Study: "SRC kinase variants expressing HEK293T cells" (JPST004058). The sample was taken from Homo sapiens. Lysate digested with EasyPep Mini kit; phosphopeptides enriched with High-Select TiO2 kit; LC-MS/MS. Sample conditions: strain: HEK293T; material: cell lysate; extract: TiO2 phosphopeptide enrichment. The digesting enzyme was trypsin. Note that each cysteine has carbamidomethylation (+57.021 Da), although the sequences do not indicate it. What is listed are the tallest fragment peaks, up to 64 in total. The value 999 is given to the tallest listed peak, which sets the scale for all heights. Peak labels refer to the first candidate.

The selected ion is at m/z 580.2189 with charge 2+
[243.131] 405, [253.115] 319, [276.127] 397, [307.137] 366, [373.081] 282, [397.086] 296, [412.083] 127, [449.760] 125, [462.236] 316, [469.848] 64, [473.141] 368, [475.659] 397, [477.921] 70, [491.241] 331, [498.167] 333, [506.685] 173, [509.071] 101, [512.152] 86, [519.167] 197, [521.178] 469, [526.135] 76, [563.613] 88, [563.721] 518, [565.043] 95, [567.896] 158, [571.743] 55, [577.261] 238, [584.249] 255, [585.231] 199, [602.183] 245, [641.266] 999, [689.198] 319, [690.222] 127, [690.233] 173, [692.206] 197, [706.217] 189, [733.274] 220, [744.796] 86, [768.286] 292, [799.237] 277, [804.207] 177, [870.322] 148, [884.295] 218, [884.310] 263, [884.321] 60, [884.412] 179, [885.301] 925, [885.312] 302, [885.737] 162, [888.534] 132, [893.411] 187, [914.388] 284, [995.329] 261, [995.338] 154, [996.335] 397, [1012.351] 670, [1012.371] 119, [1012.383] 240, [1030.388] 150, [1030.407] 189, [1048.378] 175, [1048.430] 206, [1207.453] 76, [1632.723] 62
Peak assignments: y7-NH3^2 498.167 | y7^2 506.685 | b3 519.167 | y4 584.249 | y5 641.266 | b5 690.233 | y6 884.295 | b7-H2O 995.329 | y7 1012.351
Proposed sequence: FQY(ph)GNYCK
Assignment confidence: 0.99
Not ruled out: nothing close
PTMs: phosphorylation on Y3
Chemical formula: C49H67N12O17PS
Error: +2.3 ppm
Share of listed intensity explained: 21%
Bonds covered: 5 of 7
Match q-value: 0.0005
Protein: 7SK snRNA methylphosphate capping enzyme (MEPCE, Q7L2J0)
Residues: 413-420
Organism: Homo sapiens
Measured neutral mass: 1158.423 Da
Order taken from the database: Y6-K8